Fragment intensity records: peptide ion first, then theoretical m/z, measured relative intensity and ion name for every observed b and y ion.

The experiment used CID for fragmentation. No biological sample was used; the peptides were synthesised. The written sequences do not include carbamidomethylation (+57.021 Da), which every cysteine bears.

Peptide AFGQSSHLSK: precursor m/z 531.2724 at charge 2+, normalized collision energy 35
219.113:25 "b2"
234.145:15 "y2"
276.134:7 "b3"
286.164:1 "y5(2+)"
347.229:17 "y3"
358.162:1 "b7(2+)"
393.709:3 "y7(2+)"
404.193:15 "b4"
414.704:1 "b8(2+)"
422.220:80 "y8(2+)"
458.220:4 "b9(2+)"
484.288:12 "y4"
491.225:4 "b5"
495.754:30 "y9(2+)"
571.320:18 "y5"
578.257:1 "b6"
658.352:57 "y6"
715.316:18 "b7"
786.410:14 "y7"
828.400:32 "b8"
843.432:100 "y8"
915.432:19 "b9"
990.500:1 "y9"

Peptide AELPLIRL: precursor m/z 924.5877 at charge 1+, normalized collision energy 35
288.203:1 "y2"
314.171:1 "b3"
401.287:1 "y3"
411.224:2 "b4"
514.371:1 "y4"
524.308:4 "b5"
611.424:16 "y5"
637.392:2 "b6"
724.508:100 "y6"
793.493:18 "b7"
853.551:1 "y7"

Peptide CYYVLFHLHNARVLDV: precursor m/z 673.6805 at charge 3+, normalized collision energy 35
233.113:2 "y2"
301.187:1 "y5(2+)"
324.101:10 "b2"
336.706:1 "y6(2+)"
346.197:1 "y3"
393.727:1 "y7(2+)"
445.266:1 "y4"
462.257:3 "y8(2+)"
487.165:13 "b3"
492.226:2 "b7(2+)"
518.799:4 "y9(2+)"
548.768:1 "b8(2+)"
586.233:6 "b4"
587.328:11 "y10(2+)"
601.367:4 "y5"
617.297:4 "b9(2+)"
660.862:21 "y11(2+)"
699.317:2 "b5"
709.837:2 "b11(2+)"
717.404:29 "y12(2+)"
766.938:36 "y13(2+)"
786.447:5 "y7"
787.888:3 "b12(2+)"
837.422:1 "b13(2+)"
846.385:2 "b6"
848.470:100 "y14(2+)"
893.964:5 "b14(2+)"
923.506:5 "y8"
930.002:3 "y15(2+)"
951.478:4 "b15(2+)"
983.444:1 "b7"
1036.590:1 "y9"
1096.528:1 "b8"
1173.649:1 "y10"
1233.587:1 "b9"
1433.801:1 "y12"
1532.870:1 "y13"

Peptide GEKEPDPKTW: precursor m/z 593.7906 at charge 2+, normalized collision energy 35
187.071:1 "b2"
205.097:2 "y1"
271.134:1 "b5(2+)"
306.145:10 "y2"
315.166:8 "b3"
372.190:1 "y6(2+)"
377.174:1 "b7(2+)"
434.240:1 "y3"
436.711:1 "y7(2+)"
441.222:2 "b8(2+)"
444.209:33 "b4"
491.746:11 "b9(2+)"
500.759:15 "y8(2+)"
531.293:100 "y4"
541.262:1 "b5"
565.280:1 "y9(2+)"
646.320:1 "y5"
656.289:83 "b6"
743.372:36 "y6"
753.341:1 "b7"
872.415:6 "y7"
881.436:13 "b8"
982.484:2 "b9"
1000.510:2 "y8"

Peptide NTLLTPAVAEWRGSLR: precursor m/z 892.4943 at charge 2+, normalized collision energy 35
288.203:2 "y2"
329.182:17 "b3"
375.235:4 "y3"
432.257:17 "y4"
442.266:9 "b4"
487.762:3 "y8(2+)"
537.296:4 "y9(2+)"
543.314:10 "b5"
572.815:4 "y10(2+)"
588.358:4 "y5"
621.341:59 "y11(2+)"
640.366:3 "b6"
671.865:18 "y12(2+)"
705.380:5 "b13(2+)"
711.404:6 "b7"
728.407:30 "y13(2+)"
774.437:100 "y6"
784.949:34 "y14(2+)"
805.438:2 "b15(2+)"
810.472:8 "b8"
835.473:22 "y15(2+)"
881.509:3 "b9"
903.480:2 "y7"
974.517:18 "y8"
1010.552:11 "b10"
1073.585:9 "y9"
1144.622:6 "y10"
1196.631:4 "b11"
1241.675:64 "y11"
1342.723:22 "y12"
1352.732:15 "b12"
1409.754:4 "b13"
1455.807:8 "y13"
1496.786:3 "b14"
1568.891:1 "y14"
1609.870:30 "b15"

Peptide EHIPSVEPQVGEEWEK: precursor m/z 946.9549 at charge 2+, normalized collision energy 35
267.109:3 "b2"
276.155:1 "y2"
380.193:36 "b3"
445.224:1 "b8(2+)"
462.235:1 "y3"
477.246:1 "b4"
509.254:1 "b9(2+)"
551.264:1 "y9(2+)"
564.278:1 "b5"
587.299:1 "b11(2+)"
591.277:5 "y4"
663.346:6 "b6"
665.320:1 "y11(2+)"
708.836:1 "y12(2+)"
716.341:1 "b13(2+)"
720.320:1 "y5"
757.362:13 "y13(2+)"
777.341:8 "y6"
792.389:12 "b7"
809.381:1 "b14(2+)"
813.904:25 "y14(2+)"
873.902:4 "b15(2+)"
876.410:2 "y7"
882.434:11 "y15(2+)"
889.441:2 "b8"
1004.468:1 "y8"
1017.500:1 "b9"
1101.521:36 "y9"
1116.568:3 "b10"
1230.564:19 "y10"
1302.632:2 "b12"
1329.632:3 "y11"
1416.664:2 "y12"
1431.675:1 "b13"
1513.717:100 "y13"
1617.754:1 "b14"
1626.801:5 "y14"
1746.797:1 "b15"

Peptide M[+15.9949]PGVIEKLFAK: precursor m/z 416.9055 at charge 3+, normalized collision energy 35
147.113:3 "y1"
183.113:1 "y3(2+)"
218.150:4 "y2"
239.655:7 "y4(2+)"
245.095:6 "b2"
302.117:2 "b3"
303.702:6 "y5(2+)"
365.218:16 "y3"
368.224:43 "y6(2+)"
386.207:1 "b7(2+)"
401.185:5 "b4"
424.766:17 "y7(2+)"
442.749:1 "b8(2+)"
474.300:5 "y8(2+)"
478.302:18 "y4"
502.811:34 "y9(2+)"
514.269:6 "b5"
516.283:2 "b9(2+)"
551.337:100 "y10(2+)"
551.802:100 "b10(2+)"
606.397:4 "y5"
643.312:4 "b6"
735.440:4 "y6"
771.407:2 "b7"
848.524:1 "y7"
884.491:1 "b8"
947.592:1 "y8"
1004.614:1 "y9"